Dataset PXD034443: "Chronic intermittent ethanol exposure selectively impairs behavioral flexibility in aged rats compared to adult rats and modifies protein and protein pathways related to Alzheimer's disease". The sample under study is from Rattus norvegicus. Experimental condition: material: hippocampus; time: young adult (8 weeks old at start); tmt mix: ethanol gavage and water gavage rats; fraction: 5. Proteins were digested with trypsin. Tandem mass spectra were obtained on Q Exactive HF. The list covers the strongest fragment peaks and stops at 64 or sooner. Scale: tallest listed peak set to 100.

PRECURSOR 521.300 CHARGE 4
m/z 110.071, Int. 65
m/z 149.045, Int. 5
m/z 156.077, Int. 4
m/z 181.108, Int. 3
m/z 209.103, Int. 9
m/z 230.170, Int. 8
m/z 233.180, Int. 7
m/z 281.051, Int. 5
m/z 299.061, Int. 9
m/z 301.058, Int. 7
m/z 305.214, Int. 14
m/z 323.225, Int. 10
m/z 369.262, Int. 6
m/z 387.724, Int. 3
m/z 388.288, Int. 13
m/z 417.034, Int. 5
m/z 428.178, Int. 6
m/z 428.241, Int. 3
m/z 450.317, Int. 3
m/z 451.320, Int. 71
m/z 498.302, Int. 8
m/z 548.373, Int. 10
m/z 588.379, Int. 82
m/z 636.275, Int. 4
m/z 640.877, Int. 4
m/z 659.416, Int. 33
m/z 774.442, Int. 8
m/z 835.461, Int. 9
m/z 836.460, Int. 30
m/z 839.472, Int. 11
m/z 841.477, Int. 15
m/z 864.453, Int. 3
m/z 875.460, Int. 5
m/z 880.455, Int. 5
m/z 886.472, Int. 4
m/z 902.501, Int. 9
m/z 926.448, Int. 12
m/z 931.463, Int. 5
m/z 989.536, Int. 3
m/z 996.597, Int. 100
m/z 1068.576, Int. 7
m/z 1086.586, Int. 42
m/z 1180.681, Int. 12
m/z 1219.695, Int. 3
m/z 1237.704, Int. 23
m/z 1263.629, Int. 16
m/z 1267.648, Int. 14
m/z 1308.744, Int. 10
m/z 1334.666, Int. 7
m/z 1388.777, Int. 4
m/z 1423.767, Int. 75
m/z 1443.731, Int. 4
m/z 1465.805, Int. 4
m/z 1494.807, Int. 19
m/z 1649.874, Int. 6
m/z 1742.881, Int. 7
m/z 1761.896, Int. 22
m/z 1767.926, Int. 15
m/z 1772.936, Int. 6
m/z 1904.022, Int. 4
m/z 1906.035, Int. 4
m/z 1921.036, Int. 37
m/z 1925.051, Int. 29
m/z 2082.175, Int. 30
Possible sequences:
* [+304.2071]-K[+304.2071]GSDPSGADAHK[+304.2071]: 0.99
Formula: C71[13C]21H151N19[15N]6O28
Calculated mass: 2081.1687 Da
Explained intensity: 62%
Backbone bonds with an ion: 9 of 11
Source protein: Erythrocyte membrane protein band 4.1-like 2 (Epb41l2, A0A0G2K162)
Location: 13-24
Taxon: Rattus norvegicus
Identified fragments:
b4 996.597
y2 588.379
b9 1423.767
y1 451.320
Imm-H 110.071
y8 1086.586
y3 659.416
precursor 2082.175
b7 1237.704
b10 1494.807
intact tag 305.214
b6 1180.681
b8 1308.744
internal AH 209.103
y6 902.501
y4 774.442
y8-H2O 1068.576
internal PSGAD 428.178
b1^2 369.262
b7-H2O 1219.695
y4^2 387.724
y7 989.536
internal AH-CO 181.108